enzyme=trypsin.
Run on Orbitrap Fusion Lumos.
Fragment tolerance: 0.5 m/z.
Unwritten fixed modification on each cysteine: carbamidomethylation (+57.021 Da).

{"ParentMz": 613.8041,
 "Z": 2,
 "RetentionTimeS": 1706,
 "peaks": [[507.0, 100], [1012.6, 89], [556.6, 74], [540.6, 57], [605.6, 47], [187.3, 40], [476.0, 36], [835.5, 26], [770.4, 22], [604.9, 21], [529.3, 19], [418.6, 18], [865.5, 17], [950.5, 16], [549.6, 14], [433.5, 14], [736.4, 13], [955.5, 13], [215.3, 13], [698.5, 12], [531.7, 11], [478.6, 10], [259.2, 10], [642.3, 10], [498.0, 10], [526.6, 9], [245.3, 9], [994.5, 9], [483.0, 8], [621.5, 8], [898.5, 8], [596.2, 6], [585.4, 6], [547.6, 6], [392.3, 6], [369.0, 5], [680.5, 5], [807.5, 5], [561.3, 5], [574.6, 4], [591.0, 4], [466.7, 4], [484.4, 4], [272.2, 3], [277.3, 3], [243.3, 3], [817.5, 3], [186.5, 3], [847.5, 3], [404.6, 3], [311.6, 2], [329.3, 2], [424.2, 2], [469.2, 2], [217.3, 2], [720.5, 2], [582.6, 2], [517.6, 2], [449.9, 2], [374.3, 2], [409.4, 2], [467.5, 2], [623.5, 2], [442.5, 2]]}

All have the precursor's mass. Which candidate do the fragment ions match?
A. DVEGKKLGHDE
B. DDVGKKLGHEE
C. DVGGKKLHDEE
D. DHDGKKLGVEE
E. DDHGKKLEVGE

C, i.e. DVGGKKLHDEE. b and y ions with a match: 11 for A, 5 for B, 22 for C, 6 for D and 4 for E.

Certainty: near certain
Matched peaks: 187.3 [a2], 215.3 [b2], 259.2 [y2-H2O], 272.2 [b3], 277.3 [y2], 329.3 [b4], 392.3 [y3], 449.9 [y7 2+], 476.0 [b9 2+], 478.6 [y8 2+], 498.0 [y9-H2O 2+], 507.0 [y9 2+], 529.3 [y4], 540.6 [b10 2+], 556.6 [y10 2+], 585.4 [b6], 604.9 [p-H2O 2+], 642.3 [y5], 680.5 [b7-H2O], 698.5 [b7], 770.4 [y6], 807.5 [a8], 817.5 [b8-H2O], 835.5 [b8], 898.5 [y7], 950.5 [b9], 955.5 [y8], 994.5 [y9-H2O], 1012.6 [y9]